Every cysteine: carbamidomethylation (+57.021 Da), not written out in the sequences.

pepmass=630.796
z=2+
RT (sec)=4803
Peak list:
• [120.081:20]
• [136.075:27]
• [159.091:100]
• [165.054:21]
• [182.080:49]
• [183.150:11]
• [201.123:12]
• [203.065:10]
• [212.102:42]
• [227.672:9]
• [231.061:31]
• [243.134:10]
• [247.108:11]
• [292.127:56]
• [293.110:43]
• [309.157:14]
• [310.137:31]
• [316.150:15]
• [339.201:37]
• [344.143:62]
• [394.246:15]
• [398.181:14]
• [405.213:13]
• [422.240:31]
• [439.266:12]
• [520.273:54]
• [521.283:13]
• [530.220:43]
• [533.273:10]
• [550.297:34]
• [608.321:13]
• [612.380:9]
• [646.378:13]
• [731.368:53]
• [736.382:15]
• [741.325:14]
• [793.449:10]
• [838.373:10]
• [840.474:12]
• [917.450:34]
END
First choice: DDIWPNPLQY (prob. 95%)
Modifications: none; Calculated mass: 1259.5823 Da; Matched intensity: 79%; Backbone bonds with an ion: 7 of 9; Order not shown by the fragments: P5-N6
Ions assigned:
  136.075 imm(Y)
  159.091 imm(W)
  182.080 y1
  203.065 a2
  212.102 PN internal
  231.061 b2
  292.127 y2-H2O
  293.110 y2-NH3
  309.157 PNP internal
  310.137 y2
  316.150 a3
  339.201 PLQ internal
  344.143 b3
  398.181 WPN internal
  405.213 y3-H2O
  422.240 PNPL internal
  520.273 y4
  530.220 b4
  550.297 PNPLQ internal
  731.368 y6
  741.325 b6
  838.373 b7
  917.450 y7

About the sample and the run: Species sampled: Homo sapiens. Sample details: material: colon biopsy tissue; clinical group: severe ulcerative colitis; treatment: none (no infliximab history). Proteins were subjected to digestion with trypsin. MS2 spectra: HCD, acquired on Orbitrap Exploris 480.